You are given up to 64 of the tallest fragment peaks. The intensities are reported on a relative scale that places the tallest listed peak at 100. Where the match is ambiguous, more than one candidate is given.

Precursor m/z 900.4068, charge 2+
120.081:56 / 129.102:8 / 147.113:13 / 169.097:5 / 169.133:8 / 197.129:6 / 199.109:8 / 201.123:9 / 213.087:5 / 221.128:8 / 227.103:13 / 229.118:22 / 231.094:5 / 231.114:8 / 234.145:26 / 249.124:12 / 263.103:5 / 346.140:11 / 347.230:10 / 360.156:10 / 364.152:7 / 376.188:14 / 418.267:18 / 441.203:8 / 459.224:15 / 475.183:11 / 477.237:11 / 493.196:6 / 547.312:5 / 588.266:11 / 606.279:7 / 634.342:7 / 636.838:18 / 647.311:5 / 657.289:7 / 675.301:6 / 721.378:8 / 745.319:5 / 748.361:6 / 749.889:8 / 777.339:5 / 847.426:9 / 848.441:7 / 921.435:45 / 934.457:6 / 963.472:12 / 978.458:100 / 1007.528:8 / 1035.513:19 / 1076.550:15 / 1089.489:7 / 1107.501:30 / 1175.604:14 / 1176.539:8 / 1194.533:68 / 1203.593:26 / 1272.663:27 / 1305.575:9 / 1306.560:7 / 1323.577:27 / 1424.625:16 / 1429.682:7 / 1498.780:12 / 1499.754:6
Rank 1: LDFTESEGPCSSEALSK [secure, 99%]
Mods: none; Monoisotopic mass: 1798.7931 Da; Precursor mass error: +3.3 ppm; Share of listed intensity explained: 67%; Bond coverage: 14 of 16; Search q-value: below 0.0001; Protein match: Eukaryotic translation initiation factor 4 gamma 3 (Eif4g3, Q80XI3); Location: 1396-1412; Organism: Mus musculus; Order not shown by the fragments: L1-D2, P9-C10
Identified fragments: 120.081 (imm(F)), 129.102 (y1-H2O), 147.113 (y1), 201.123 (a2), 221.128 (int. FT-CO), 229.118 (b2), 231.114 (int. FT-H2O), 234.145 (y2), 249.124 (int. FT), 263.103 (int. DF), 346.140 (int. DFT-H2O), 347.230 (y3), 364.152 (int. DFT), 376.188 (b3), 418.267 (y4), 459.224 (b4-H2O), 477.237 (b4), 493.196 (int. DFTE), 547.312 (y5), 588.266 (b5-H2O), 606.279 (b5), 634.342 (y6), 675.301 (b6-H2O), 721.378 (y7), 777.339 (y15-H2O++), 921.435 (y9), 978.458 (y10), 1089.489 (y11-H2O), 1107.501 (y11), 1194.533 (y12), 1305.575 (y13-H2O), 1306.560 (y13-NH3), 1323.577 (y13), 1424.625 (y14)
Probable second peptide in the scan: RSSTSQTVSTPAPEPVIDSTEAIEAK [z=3] - 647.311 (b6), 748.361 (b7), 847.426 (b8), 848.441 (y8), 934.457 (b9), 1035.513 (b10), 1076.550 (y10), 1203.593 (b12), 1272.663 (y12)

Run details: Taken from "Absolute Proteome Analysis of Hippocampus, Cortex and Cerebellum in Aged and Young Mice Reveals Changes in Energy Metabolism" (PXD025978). The biological material was derived from Mus musculus. Peptides were generated by digestion with trypsin. The spectra come from Q Exactive HF, and fragmentation was by HCD.